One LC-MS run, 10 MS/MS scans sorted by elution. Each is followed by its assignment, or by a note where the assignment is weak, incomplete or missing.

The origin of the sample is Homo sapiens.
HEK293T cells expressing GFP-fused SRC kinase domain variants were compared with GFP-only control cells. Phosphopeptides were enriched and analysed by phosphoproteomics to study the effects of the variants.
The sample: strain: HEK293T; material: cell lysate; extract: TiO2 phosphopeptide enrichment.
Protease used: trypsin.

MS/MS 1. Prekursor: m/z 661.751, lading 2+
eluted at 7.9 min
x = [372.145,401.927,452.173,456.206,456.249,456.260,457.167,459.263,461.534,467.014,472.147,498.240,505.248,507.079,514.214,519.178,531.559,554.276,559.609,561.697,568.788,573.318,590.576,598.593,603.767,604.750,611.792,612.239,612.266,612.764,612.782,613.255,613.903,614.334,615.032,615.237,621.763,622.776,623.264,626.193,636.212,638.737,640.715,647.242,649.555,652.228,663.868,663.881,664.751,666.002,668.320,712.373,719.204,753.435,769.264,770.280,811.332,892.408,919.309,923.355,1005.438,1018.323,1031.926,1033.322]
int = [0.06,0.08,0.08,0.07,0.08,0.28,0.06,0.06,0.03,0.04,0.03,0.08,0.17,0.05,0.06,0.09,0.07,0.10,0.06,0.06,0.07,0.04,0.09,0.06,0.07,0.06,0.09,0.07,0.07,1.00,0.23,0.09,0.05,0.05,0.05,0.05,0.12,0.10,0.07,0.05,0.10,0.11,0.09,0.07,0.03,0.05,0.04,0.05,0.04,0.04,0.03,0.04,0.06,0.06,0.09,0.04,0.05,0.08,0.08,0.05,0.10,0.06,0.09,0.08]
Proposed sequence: Y[+79.9663]RNEGS[+79.9663]PSPR
Est. probability: 90%
Elemental formula: C48H77N17O23P2
Intensity explained: 30%
Bond coverage: 3 of 9
Source protein: Zinc finger CCCH domain-containing protein 13 (ZC3H13, Q5T200)
Neutral mass: 1321.487 Da
Order not shown by the fragments: Y1-R2, N3-G5, P7-R10
Matched peaks:
| m/z | ion |
|---|---|
| 612.764 | p-H3PO4(2+) |
| 456.260 | y4 |
| 769.264 | b6-H3PO4 |
| 1033.322 | b8-H2O |
| 623.264 | y5 |
| 372.145 | a2 |
| 923.355 | y8 |
| 626.193 | b4-NH3 |

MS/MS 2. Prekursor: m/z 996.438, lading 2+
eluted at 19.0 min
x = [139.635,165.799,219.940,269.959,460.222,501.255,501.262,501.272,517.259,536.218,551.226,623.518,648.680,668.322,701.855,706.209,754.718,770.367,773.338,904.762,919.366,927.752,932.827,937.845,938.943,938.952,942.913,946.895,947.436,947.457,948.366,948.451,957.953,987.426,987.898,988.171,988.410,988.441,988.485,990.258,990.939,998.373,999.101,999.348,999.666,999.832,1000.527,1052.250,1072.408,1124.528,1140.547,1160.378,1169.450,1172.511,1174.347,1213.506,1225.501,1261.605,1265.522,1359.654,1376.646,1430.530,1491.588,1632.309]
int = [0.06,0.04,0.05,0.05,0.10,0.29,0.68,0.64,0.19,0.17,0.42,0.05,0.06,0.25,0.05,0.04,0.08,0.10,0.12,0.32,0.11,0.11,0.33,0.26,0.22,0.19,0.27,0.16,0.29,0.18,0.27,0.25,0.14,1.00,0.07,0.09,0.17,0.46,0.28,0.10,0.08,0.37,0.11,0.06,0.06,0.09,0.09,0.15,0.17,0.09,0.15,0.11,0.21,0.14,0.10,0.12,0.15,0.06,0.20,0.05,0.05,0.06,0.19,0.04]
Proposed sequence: EEEVERPVSS[+79.9663]PGDPEQK
Est. probability: 30%
Close rivals: EEEVERPVS[+79.9663]SPGDPEQK (prob. 30%)
Positional isomers that this scan does not fully resolve.
Neutral mass: 1990.861 Da
Matched peaks for the leading candidate:
| m/z | ion |
|---|---|
| 987.426 | p-H2O(2+) |
| 501.262 | y4 |
| 947.436 | p-H3PO4(2+) |
| 1491.588 | b13 |
| 919.366 | y8-H2O |
| 770.367 | y7 |
| 1124.528 | b10-H3PO4 |
| 1376.646 | y12 |

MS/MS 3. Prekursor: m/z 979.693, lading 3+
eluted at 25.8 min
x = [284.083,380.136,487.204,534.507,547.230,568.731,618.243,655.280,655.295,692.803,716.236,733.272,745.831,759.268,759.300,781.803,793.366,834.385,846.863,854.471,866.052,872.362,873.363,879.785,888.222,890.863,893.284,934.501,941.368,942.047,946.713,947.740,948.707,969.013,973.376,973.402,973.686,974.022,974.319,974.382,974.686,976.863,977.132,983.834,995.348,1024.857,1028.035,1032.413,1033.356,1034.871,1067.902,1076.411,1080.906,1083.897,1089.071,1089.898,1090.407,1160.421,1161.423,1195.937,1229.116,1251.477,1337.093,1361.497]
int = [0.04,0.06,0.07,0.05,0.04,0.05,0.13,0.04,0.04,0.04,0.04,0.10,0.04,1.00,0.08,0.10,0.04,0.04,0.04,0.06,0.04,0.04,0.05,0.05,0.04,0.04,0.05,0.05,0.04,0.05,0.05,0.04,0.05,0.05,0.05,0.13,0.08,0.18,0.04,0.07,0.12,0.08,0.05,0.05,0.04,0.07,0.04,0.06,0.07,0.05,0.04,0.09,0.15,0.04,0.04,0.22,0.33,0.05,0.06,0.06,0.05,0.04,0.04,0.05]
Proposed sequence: DTSENADGQSDENKDDY[+79.9663]TIPDEY[+79.9663]R
Est. probability: 60%
Close rivals: DTSENADGQS[+79.9663]DENKDDYTIPDEY[+79.9663]R (prob. 25%)
Positional isomers that this scan does not fully resolve.
Source protein: Matrin-3 (MATR3, P43243)
Neutral mass: 2936.057 Da
Matched peaks for the leading candidate:
| m/z | ion |
|---|---|
| 759.268 | y5 |
| 1090.407 | b19(2+) isotope |
| 1089.898 | b19(2+) |
| 974.022 | p-NH3(3+) |
| 1080.906 | b19-H2O(2+) |
| 618.243 | b6 |
| 973.402 | y7 |
| 733.272 | b7 |
| 973.686 | p-H2O(3+) |
| 487.204 | y7(2+) |
| 1033.356 | b18(2+) |
| 1024.857 | b18-NH3(2+) |
| 1195.937 | b21(2+) |
| 380.136 | y5(2+) |
| 1160.421 | y18(2+) |
| 873.363 | y6 isotope |
| 872.362 | y6 |
| 974.319 | b17-NH3(2+) |
| 1251.477 | b22-H2O(2+) |
| 716.236 | b7-NH3 |

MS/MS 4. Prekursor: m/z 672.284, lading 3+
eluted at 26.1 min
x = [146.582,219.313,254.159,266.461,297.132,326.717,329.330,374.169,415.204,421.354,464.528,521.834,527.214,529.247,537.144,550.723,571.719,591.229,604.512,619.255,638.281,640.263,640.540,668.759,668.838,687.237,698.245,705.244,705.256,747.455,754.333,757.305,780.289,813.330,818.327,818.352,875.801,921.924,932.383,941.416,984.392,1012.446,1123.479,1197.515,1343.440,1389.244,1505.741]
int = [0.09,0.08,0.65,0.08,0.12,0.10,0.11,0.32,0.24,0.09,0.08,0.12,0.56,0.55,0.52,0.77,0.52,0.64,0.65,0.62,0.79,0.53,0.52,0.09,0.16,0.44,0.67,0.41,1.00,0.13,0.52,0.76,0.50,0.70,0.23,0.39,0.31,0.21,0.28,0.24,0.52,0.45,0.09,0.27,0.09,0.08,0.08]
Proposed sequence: EMIQHC[+57.0215]VNANIDEAY[+79.9663]K
Est. probability: 90%
Elemental formula: C81H128N23O31PS2
Intensity explained: 23%
Bond coverage: 6 of 15
Source protein: Replication factor C subunit 2 (RFC2, P35250)
Neutral mass: 2013.830 Da
Order not shown by the fragments: E1-I3, H5-N8, D12-K16
Matched peaks:
| m/z | ion |
|---|---|
| 550.723 | y9-NH3(2+) |
| 757.305 | y12(2+) |
| 1012.446 | b8 |
| 687.237 | y5-H2O |
| 705.244 | y5 |
| 374.169 | b3 |
| 932.383 | y7 |
| 1197.515 | b10 |
| 818.327 | y6 |

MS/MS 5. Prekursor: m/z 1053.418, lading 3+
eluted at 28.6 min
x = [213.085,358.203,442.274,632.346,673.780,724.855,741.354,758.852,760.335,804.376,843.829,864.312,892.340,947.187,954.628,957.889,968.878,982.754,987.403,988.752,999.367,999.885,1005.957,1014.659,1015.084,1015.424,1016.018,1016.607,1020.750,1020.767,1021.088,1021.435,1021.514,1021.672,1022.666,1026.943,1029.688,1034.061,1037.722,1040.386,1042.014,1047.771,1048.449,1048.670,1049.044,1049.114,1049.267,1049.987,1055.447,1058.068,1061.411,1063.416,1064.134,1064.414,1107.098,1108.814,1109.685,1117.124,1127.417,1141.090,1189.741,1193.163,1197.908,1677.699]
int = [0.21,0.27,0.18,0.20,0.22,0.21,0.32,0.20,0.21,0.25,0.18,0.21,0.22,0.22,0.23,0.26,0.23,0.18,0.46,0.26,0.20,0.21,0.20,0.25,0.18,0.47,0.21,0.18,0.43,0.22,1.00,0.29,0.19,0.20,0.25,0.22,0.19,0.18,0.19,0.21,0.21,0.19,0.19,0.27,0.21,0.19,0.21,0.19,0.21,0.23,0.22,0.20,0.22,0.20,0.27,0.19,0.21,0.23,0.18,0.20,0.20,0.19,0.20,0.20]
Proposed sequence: LSHEDDHILEDAGSS[+79.9663]DIS[+79.9663]SDAAC[+57.0215]TNPNK
Est. probability: 15%
Close rivals: LSHEDDHILEDAGSS[+79.9663]DISS[+79.9663]DAAC[+57.0215]TNPNK (prob. 15%); LSHEDDHILEDAGSSDIS[+79.9663]S[+79.9663]DAAC[+57.0215]TNPNK (prob. 10%)
Positional isomers that this scan does not fully resolve.
Neutral mass: 3157.232 Da
Matched peaks for the leading candidate:
| m/z | ion |
|---|---|
| 1021.088 | p-H3PO4(3+) isotope |
| 1020.750 | p-H3PO4(3+) |
| 358.203 | y3 |
| 957.889 | b17(2+) |
| 804.376 | y7 |
| 892.340 | b16-H2O(2+) |
| 760.335 | b14(2+) |
| 843.829 | b15(2+) |

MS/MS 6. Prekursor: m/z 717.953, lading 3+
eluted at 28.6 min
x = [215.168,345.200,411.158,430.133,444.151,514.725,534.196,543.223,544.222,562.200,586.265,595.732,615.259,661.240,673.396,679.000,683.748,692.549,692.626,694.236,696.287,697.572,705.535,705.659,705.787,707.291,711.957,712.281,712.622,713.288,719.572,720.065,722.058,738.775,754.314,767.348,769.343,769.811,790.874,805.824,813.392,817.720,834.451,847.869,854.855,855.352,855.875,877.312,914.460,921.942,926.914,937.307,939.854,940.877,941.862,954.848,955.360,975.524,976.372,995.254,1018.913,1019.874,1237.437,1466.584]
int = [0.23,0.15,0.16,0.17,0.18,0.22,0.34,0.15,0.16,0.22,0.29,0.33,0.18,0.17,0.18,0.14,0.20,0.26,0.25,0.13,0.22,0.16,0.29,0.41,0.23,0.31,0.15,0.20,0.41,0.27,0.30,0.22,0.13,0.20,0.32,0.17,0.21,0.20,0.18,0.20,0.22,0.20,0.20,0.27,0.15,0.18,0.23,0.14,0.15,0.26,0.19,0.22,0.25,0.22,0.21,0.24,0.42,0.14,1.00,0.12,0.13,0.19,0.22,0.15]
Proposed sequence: SLY[+79.9663]VAEY[+79.9663]HSEPVEDEKP
Est. probability: 90%
Elemental formula: C89H132N20O38P2
Intensity explained: 23%
Bond coverage: 8 of 16
Source protein: Probable ATP-dependent RNA helicase DDX6 (DDX6, P26196)
Neutral mass: 2150.837 Da
Order not shown by the fragments: S1-L2, E6-H8, S9-E10, P11-E15
Matched peaks:
| m/z | ion |
|---|---|
| 976.372 | y15(2+) |
| 954.848 | b15(2+) |
| 696.287 | y11-H2O(2+) |
| 562.200 | b8(2+) |
| 813.392 | y7 |
| 712.281 | p-NH3(3+) |
| 769.811 | y12(2+) |
| 444.151 | b3 |
| 855.352 | y14(2+) isotope |
| 661.240 | b10-H2O(2+) |
| 543.223 | b4 |
| 711.957 | p-H2O(3+) |
| 854.855 | y14(2+) |
| 1018.913 | b16(2+) |

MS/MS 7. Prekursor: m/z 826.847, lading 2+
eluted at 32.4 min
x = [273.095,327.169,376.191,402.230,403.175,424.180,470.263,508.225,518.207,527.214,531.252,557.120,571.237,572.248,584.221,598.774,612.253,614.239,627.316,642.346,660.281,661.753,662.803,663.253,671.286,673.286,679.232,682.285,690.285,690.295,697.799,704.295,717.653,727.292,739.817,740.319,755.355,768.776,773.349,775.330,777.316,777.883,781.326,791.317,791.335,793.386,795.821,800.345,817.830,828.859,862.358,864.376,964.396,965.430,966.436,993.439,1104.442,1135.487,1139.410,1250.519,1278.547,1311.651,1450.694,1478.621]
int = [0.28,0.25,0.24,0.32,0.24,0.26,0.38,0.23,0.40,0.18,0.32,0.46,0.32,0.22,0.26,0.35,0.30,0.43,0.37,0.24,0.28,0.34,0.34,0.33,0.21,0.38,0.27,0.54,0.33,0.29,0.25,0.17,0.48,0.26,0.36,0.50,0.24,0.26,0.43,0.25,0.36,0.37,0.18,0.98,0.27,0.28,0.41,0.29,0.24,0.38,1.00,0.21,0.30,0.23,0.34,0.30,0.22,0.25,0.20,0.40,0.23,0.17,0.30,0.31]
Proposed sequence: VDTSQEMSFLS[+79.9663]SNK
Est. probability: 45%
Close rivals: VDTSQEMSFLSS[+79.9663]NK (prob. 40%)
Positional isomers that this scan does not fully resolve.
Neutral mass: 1651.679 Da
Matched peaks for the leading candidate:
| m/z | ion |
|---|---|
| 862.358 | y7 |
| 791.317 | b7 |
| 1250.519 | y10 |
| 777.316 | y13(2+) |
| 660.281 | b6 |
| 775.330 | y6 |
| 403.175 | b4 |
| 817.830 | p-H2O(2+) |
| 1104.442 | y9-H2O |

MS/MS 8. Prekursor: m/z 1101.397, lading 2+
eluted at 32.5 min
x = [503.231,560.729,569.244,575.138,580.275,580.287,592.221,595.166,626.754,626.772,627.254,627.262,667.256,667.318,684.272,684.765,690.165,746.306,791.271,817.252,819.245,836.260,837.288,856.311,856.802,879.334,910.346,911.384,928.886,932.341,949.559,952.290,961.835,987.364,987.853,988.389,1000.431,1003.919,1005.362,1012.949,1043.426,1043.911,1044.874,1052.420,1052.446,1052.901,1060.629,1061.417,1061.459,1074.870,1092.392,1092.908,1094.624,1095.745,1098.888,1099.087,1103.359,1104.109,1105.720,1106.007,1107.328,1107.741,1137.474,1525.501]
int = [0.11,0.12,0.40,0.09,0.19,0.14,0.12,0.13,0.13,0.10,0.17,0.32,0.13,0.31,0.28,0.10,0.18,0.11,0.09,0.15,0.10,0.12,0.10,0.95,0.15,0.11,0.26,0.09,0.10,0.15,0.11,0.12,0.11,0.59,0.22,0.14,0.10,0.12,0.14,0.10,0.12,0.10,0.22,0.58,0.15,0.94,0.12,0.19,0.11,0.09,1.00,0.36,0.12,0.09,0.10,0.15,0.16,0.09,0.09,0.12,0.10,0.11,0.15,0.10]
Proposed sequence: [+42.0106]-ADFDTY[+79.9663]DDRAY[+79.9663]SSFGGGR
Est. probability: 95%
Elemental formula: C88H122N24O39P2
Intensity explained: 45%
Bond coverage: 10 of 17
Source protein: Eukaryotic translation initiation factor 4H (EIF4H, Q15056)
Neutral mass: 2200.779 Da
Order not shown by the fragments: F3-D4, R9-A10, S13-R18
Matched peaks:
| m/z | ion |
|---|---|
| 1092.392 | p-H2O(2+) |
| 856.311 | y14(2+) |
| 987.364 | y16(2+) |
| 1052.420 | p-H3PO4(2+) |
| 569.244 | y10(2+) |
| 667.318 | y7 |
| 684.272 | y12(2+) |
| 910.346 | y8 |
| 1044.874 | y17(2+) |
| 627.254 | y11(2+) isotope |
| 817.252 | b6-H2O |
| 1137.474 | y10 |
| 580.287 | y6 |
| 626.754 | y11(2+) |
| 592.221 | b5 |
| 560.729 | y10-NH3(2+) |
| 575.138 | int(DTY[+79.9663]D) |

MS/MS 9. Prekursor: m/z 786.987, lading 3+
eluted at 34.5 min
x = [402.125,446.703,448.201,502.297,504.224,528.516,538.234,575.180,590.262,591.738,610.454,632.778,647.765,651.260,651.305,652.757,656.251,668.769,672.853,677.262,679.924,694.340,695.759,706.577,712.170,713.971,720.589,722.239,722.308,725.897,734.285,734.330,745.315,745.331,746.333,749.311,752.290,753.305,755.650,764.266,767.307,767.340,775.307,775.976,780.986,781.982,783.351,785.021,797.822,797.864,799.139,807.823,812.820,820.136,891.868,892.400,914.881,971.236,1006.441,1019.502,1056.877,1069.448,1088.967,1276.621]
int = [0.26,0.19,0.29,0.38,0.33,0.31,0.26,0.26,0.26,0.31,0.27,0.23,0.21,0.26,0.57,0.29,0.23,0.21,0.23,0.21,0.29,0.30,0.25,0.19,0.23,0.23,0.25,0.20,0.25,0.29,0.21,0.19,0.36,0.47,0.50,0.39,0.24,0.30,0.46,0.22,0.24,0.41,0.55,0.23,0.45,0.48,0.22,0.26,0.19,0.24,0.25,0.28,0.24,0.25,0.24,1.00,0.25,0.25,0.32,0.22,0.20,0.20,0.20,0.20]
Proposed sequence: DGEHVIDQGDDGDNFY[+79.9663]VIDR
Est. probability: 90%
Elemental formula: C96H140N27O41P
Intensity explained: 26%
Bond coverage: 6 of 19
Source protein: cAMP-dependent protein kinase type II-beta regulatory subunit (PRKAR2B, P31323)
Neutral mass: 2357.939 Da
Order not shown by the fragments: D1-V5, D7-D13, V17-R20
Matched peaks:
| m/z | ion |
|---|---|
| 892.400 | y6 |
| 651.305 | b6 |
| 745.331 | y5 |
| 780.986 | p-H2O(3+) |
| 502.297 | y4 |
| 1006.441 | y7 |
| 807.823 | b15(2+) |
| 402.125 | int(DGDN) |
| 538.234 | b5 |
| 695.759 | y11-H2O(2+) |
| 677.262 | b13(2+) |
| 734.285 | b14(2+) |
| 446.703 | y6(2+) |

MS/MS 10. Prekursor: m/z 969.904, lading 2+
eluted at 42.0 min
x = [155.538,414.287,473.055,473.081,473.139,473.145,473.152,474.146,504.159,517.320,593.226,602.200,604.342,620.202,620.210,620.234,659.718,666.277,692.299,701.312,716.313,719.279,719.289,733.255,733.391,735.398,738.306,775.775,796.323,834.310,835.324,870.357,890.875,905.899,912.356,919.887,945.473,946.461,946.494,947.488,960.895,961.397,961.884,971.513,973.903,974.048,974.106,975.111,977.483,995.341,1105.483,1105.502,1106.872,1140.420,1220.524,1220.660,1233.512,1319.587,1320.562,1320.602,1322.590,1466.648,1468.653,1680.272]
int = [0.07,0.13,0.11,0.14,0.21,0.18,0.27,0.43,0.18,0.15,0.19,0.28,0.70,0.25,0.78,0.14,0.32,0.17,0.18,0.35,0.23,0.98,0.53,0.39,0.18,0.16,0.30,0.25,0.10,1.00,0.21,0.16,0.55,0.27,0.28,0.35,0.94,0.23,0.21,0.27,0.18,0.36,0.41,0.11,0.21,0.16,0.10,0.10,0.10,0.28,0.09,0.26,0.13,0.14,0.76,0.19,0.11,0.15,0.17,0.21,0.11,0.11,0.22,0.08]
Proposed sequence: TGY[+79.9663]AFVDC[+57.0215]PDESWALK
Est. probability: 99%
Elemental formula: C84H120N19O30PS
Intensity explained: 43%
Bond coverage: 9 of 15
Source protein: Insulin-like growth factor 2 mRNA-binding protein 3 (IGF2BP3, O00425)
Neutral mass: 1937.793 Da
Order not shown by the fragments: T1-G2, Y3-A4, P9-D10, W13-K16
Matched peaks:
| m/z | ion |
|---|---|
| 834.310 | b7 |
| 719.279 | b6 |
| 945.473 | y8 |
| 620.210 | b5 |
| 1220.524 | y10 |
| 604.342 | y5 |
| 890.875 | y14(2+) |
| 961.397 | p-NH3(2+) |
| 602.200 | b5-H2O |
| 1105.502 | y9 |
| 733.391 | y6 |
| 960.895 | p-H2O(2+) |
| 473.145 | b4 |
| 1319.587 | y11 |
| 517.320 | y4 |
| 1466.648 | y12 |